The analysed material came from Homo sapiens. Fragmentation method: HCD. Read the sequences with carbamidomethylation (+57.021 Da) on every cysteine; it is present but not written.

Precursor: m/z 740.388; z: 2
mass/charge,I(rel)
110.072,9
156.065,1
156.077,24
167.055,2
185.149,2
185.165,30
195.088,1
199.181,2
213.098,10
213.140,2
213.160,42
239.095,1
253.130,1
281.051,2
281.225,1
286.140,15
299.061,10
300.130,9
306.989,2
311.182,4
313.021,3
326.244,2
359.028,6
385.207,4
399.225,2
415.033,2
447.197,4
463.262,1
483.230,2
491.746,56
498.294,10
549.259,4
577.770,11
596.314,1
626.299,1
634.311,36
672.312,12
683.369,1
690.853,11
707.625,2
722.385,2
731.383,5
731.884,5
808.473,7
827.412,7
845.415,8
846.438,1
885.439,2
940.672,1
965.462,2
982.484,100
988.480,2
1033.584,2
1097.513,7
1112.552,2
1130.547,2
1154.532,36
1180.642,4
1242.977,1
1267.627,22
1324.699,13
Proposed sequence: VLIGDPGRPQFSGH [99%]
Chemical formula: C66H102N20O19 | Calculated monoisotopic mass: 1478.7630 Da | From protein: Electron transfer flavoprotein beta subunit lysine methyltransferase (ETFBKMT, Q8IXQ9) | Neutral mass: 1478.761 Da | Order not shown by the fragments: G7-R8, P9-Q10
Fragment annotation: y9 at 982.484, y9++ at 491.746, b2 at 213.160, y12++ at 634.311, y11 at 1154.532, a2 at 185.165, y1 at 156.077, y12 at 1267.627, int(IGD) at 286.140, b13 at 1324.699, y6 at 672.312, y11++ at 577.770, y13++ at 690.853, b5 at 498.294, y2 at 213.098, y3 at 300.130, H immonium at 110.072, y10 at 1097.513, b8 at 808.473, precursor-H2O++ isotope at 731.884, precursor-H2O++ at 731.383, y4 at 447.197, b11 at 1180.642, y10++ at 549.259, int(PGR) at 311.182, int(LIGD) at 399.225, b10 at 1033.584, y9-NH3 at 965.462, y8 at 885.439, b3 at 326.244, y9-NH3++ at 483.230, y2-H2O at 195.088